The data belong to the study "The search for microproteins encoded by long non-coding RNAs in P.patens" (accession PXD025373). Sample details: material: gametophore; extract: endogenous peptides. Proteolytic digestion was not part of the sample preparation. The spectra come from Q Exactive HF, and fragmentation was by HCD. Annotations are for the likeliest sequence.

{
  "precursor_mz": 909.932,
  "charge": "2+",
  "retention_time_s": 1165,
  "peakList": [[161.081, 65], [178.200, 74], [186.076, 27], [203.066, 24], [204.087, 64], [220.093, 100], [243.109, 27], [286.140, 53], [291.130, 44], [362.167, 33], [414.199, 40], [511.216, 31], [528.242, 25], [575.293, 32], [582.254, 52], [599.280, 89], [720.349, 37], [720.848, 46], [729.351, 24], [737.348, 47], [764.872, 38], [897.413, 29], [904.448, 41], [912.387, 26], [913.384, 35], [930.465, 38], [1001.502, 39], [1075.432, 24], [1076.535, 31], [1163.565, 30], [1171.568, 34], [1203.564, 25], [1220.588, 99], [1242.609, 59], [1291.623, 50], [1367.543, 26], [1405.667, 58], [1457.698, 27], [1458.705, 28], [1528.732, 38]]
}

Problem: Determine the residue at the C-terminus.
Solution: Asparagine (N).

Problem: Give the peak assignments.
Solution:
m/z 220.093: y2 +SN
m/z 291.130: y3 +A
m/z 362.167: y4 +A
m/z 904.448: y10
m/z 1076.535: y12 +TA
m/z 1163.565: y13 +S
m/z 1220.588: y14 +G
m/z 1291.623: y15 +A
m/z 1405.667: y16 +N
m/z 286.140: b3 +DGL
m/z 414.199: b4 +Q
m/z 528.242: b5 +N
m/z 599.280: b6 +A
m/z 1171.568: b12
m/z 1242.609: b13 +A
m/z 1457.698: b16 +GSA
m/z 729.351: b16++
m/z 1528.732: b17 +A
m/z 764.872: b17++
m/z 203.066: y2-NH3
m/z 1203.564: y14-NH3
m/z 511.216: b5-NH3
m/z 582.254: b6-NH3
m/z 897.413: b10-H2O
m/z 720.349: b16-H2O++
m/z 243.109: int QN
m/z 720.848: b16-H2O++ isotope
m/z 1458.705: b16 isotope

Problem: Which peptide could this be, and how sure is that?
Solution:
1. DGLQNAGSTAKQAGSAAASN, probability 99%

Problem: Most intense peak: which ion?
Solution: The signal at m/z 220.093 is annotated y2: the last 2 residues (SN), charge 1+.

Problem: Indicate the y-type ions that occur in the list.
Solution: y2, y3, y4, y10, y12, y13, y14, y15 and y16.

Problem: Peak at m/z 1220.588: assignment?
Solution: The peak at m/z 1220.588 belongs to y14, i.e. the last 14 residues (GSTAKQAGSAAASN), charge 1+.

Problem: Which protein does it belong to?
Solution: Uncharacterized protein (LOC112272658, A0A2K1IX92), residues 129 to 148.